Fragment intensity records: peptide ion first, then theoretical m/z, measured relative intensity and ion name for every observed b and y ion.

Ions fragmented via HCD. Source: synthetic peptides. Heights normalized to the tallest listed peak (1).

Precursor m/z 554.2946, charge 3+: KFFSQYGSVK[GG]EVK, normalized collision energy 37
1023.547 / 0.22 (y8)
945.446 / 0.07 (b8)
860.484 / 0.85 (y7)
803.462 / 0.59 (y6)
716.430 / 0.28 (y5)
638.330 / 0.61 (b5)
617.362 / 1.00 (y4)
510.271 / 0.24 (b4)
423.239 / 0.26 (b3)
375.224 / 0.34 (y3)
276.171 / 0.15 (b2)
246.181 / 0.39 (y2)
147.113 / 0.49 (y1)

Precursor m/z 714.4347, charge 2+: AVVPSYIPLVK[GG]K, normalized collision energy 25
1257.757 / 0.02 (y10)
1158.688 / 0.42 (y9)
1061.635 / 0.05 (y8)
974.603 / 0.04 (y7)
811.540 / 0.06 (y6)
730.413 / 0.03 (b7)
698.456 / 0.34 (y5)
629.382 / 0.24 (y10++)
617.329 / 0.01 (b6)
579.848 / 1.00 (y9++)
488.319 / 0.01 (y3)
389.251 / 0.03 (y2)
270.181 / 0.10 (b3)
171.113 / 0.16 (b2)
147.113 / 0.01 (y1)

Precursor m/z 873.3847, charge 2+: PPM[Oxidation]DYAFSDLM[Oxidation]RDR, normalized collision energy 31
1289.594 / 0.13 (y10)
1040.403 / 0.27 (b9)
824.858 / 0.27 (y13++)
786.329 / 0.13 (b13++)
776.332 / 0.07 (y12++)
706.366 / 0.33 (y5)
645.301 / 0.67 (y10++)
457.175 / 0.33 (b4)
175.119 / 1.00 (y1)